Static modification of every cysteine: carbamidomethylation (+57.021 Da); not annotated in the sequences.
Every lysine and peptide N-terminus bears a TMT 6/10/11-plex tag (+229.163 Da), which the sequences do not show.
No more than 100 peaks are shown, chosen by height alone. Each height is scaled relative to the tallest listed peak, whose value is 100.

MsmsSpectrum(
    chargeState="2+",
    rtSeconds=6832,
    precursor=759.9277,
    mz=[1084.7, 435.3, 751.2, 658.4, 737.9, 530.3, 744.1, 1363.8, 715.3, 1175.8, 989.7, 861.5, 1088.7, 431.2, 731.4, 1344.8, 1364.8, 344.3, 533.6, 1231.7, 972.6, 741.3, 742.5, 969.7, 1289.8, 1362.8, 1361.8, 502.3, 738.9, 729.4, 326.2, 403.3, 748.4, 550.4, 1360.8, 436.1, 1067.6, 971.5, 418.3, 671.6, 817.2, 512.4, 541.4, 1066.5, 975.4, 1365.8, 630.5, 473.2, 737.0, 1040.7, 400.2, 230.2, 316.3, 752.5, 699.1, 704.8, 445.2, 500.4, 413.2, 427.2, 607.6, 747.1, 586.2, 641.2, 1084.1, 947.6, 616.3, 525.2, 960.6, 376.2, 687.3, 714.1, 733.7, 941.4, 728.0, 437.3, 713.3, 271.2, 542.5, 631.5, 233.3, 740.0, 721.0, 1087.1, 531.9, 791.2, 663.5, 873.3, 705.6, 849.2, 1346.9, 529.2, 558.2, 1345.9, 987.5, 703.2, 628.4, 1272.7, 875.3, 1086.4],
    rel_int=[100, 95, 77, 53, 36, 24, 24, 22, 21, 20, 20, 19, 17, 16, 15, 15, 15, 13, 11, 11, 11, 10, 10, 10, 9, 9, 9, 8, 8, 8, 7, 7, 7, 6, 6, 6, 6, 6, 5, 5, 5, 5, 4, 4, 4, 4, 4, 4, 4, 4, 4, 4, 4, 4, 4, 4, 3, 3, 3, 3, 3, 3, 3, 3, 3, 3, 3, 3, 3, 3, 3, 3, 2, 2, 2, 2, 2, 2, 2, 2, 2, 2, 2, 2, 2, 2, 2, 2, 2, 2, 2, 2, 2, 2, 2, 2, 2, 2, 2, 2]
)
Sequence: NSVQTPLDFIR (0.99)
PTMs: only the fixed ones; Calculated monoisotopic mass: 1517.8405 Da; Error: +0.2 ppm; Measured neutral mass: 1517.841 Da; Order taken from the database: T5-P6
Peak labels: {"435.3": "y(3)", "550.4": "y(4)", "663.5": "y(5)", "861.5": "y(7)", "989.7": "y(8)", "1088.7": "y(9)", "1175.8": "y(10)", "344.3": "b(1)", "431.2": "b(2)", "530.3": "b(3)", "658.4": "b(4)", "969.7": "b(7)", "1084.7": "b(8)", "1231.7": "b(9)", "1344.8": "b(10)", "271.2": "y(2)-NH3", "418.3": "y(3)-NH3", "971.5": "y(8)-H2O", "972.6": "y(8)-NH3", "512.4": "b(3)-H2O", "1067.6": "b(8)-NH3", "316.3": "a(1)", "403.3": "a(2)", "502.3": "a(3)", "630.5": "a(4)", "751.2": "precursor-H2O^2", "436.1": "y(3) 13C", "1345.9": "b(10) 13C"}

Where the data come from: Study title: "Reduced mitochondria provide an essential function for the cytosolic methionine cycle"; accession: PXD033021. The sample under study is from Paratrimastix pyriformis. Recorded for this sample: material: cells; tmt channels: differential centrifugation subcellular fractions (LOPIT). Peptides were generated by digestion with trypsin. Spectra were acquired by CID fragmentation; the instrument was Orbitrap Fusion. Expect fragment mass errors of up to 0.5 m/z.